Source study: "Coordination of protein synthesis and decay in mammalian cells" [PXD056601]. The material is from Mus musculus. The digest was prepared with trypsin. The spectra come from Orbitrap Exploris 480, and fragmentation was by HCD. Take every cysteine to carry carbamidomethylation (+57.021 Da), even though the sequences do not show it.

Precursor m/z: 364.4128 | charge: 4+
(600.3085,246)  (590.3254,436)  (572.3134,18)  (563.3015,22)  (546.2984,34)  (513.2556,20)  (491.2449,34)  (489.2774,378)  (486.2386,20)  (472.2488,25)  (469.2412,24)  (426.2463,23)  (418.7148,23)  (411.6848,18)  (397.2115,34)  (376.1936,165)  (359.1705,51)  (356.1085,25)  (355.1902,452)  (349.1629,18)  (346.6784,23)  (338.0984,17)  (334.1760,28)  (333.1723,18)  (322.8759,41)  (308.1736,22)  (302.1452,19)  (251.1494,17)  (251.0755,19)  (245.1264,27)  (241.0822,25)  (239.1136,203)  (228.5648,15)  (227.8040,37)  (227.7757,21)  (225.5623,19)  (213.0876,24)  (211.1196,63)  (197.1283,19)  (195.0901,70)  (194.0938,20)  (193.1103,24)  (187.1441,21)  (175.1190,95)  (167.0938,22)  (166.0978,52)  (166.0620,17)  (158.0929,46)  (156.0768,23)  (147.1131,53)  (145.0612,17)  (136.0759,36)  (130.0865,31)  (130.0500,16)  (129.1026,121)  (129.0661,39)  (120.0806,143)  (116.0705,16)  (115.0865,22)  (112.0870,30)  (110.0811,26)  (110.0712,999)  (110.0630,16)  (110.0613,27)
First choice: EEDGSTCLHHAAK
Reliability: 90%
Mods: only the fixed ones; Chemical formula: C58H91N19O23S; Calculated mass: 1453.6256 Da; Precursor mass error: -2.4 ppm; Bond coverage: 5 of 12; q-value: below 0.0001; Protein: Histone-lysine N-methyltransferase EHMT2 (Ehmt2, Q9Z148); Protein positions: 801-813; Organism: Mus musculus; Precursor neutral mass: 1453.622 Da; Order not shown by the fragments: E1-S5, C7-L8, H10-A12
Marked peaks: 110.0712 (imm H) | 129.1026 (y1-H2O) | 147.1131 (y1) | 130.0865 (y1-NH3) | 356.1085 (b3-H2O) | 241.0822 (b2-H2O) | 469.2412 (y8 2+) | 418.7148 (y7 2+) | 426.2463 (y4) | 563.3015 (y5)